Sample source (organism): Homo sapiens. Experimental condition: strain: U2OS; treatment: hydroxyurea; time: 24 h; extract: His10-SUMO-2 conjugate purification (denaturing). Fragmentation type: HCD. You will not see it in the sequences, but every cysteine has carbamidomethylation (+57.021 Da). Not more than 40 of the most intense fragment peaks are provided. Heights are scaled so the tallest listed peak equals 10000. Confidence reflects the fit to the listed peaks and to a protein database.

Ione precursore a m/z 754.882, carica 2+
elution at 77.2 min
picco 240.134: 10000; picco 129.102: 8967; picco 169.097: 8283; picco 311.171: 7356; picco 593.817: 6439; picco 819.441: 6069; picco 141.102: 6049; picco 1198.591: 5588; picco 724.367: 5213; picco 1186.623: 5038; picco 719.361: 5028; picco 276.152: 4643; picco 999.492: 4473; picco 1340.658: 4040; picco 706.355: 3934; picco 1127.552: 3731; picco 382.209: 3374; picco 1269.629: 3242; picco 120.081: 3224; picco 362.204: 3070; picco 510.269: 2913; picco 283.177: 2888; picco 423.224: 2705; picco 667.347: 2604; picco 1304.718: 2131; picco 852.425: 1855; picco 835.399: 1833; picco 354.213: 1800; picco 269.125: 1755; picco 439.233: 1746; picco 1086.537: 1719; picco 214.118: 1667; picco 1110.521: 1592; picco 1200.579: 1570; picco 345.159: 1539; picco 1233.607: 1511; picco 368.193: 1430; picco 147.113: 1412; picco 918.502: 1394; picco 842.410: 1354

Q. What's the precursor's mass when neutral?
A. 1507.749 Da, where the mass equals 2 times (m/z − 1.00728).

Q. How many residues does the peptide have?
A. Length: 14 residues.

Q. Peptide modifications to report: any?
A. None.

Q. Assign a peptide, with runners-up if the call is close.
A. APAAAQFQGPFFKE, firm, 99%

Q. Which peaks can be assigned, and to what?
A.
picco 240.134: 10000 b3; picco 129.102: 8967 ?; picco 169.097: 8283 b2; picco 311.171: 7356 b4; picco 593.817: 6439 ?; picco 819.441: 6069 ?; picco 141.102: 6049 a2; picco 1198.591: 5588 y10; picco 724.367: 5213 y6; picco 1186.623: 5038 ?; picco 719.361: 5028 y13^2; picco 276.152: 4643 y2; picco 999.492: 4473 y8; picco 1340.658: 4040 y12; picco 706.355: 3934 y6-H2O; picco 1127.552: 3731 y9; picco 382.209: 3374 b5; picco 1269.629: 3242 y11; picco 120.081: 3224 imm(F); picco 362.204: 3070 ?; picco 510.269: 2913 b6; picco 283.177: 2888 a4; picco 423.224: 2705 y3; picco 667.347: 2604 y5; picco 1304.718: 2131 ?; picco 852.425: 1855 y7; picco 835.399: 1833 y7-NH3; picco 354.213: 1800 a5; picco 269.125: 1755 ?; picco 439.233: 1746 internal-PAAAQ; picco 1086.537: 1719 b11; picco 214.118: 1667 internal-AAA; picco 1110.521: 1592 y9-NH3; picco 1200.579: 1570 ?; picco 345.159: 1539 ?; picco 1233.607: 1511 b12; picco 368.193: 1430 ?; picco 147.113: 1412 ?; picco 918.502: 1394 ?; picco 842.410: 1354 b9